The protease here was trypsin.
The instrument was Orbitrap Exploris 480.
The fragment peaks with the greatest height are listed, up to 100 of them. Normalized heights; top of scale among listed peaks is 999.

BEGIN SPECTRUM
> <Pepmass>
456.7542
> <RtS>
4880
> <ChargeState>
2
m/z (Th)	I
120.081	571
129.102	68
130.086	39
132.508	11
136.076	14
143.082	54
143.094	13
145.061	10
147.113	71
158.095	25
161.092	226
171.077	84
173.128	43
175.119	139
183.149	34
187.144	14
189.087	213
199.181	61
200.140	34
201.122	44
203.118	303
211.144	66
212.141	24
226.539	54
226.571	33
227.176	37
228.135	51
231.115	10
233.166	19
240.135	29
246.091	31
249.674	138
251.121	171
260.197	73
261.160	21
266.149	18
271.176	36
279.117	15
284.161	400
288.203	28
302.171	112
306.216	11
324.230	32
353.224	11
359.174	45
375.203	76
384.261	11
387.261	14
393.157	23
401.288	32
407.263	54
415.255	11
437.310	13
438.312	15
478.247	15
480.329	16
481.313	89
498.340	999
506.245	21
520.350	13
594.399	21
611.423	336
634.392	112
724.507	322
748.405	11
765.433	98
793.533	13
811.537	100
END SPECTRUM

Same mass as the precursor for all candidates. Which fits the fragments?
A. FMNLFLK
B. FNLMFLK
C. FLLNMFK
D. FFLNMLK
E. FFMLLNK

Best fit: A
Matches (b and y ions) = 9 for A, 6 for B, 3 for C, 3 for D and 3 for E.

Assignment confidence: 0.99
Ions assigned:
mz,ion
120.081,immonium F
129.102,y1-18
130.086,y1-17
147.113,y1
251.121,a2
260.197,y2
279.117,b2
359.174,int. MNL
375.203,int. NLF
393.157,b3
407.263,y3
478.247,a4
506.245,b4
520.350,y4
634.392,y5
748.405,y6-17
765.433,y6
Another precursor seems to contribute: TSLLPLLR [z=2] - y1 175.119, b2 189.087, y2 288.203, b3 302.171, y3 401.288, b4 415.255, y4 498.340, y5 611.423, y6 724.507, y7 811.537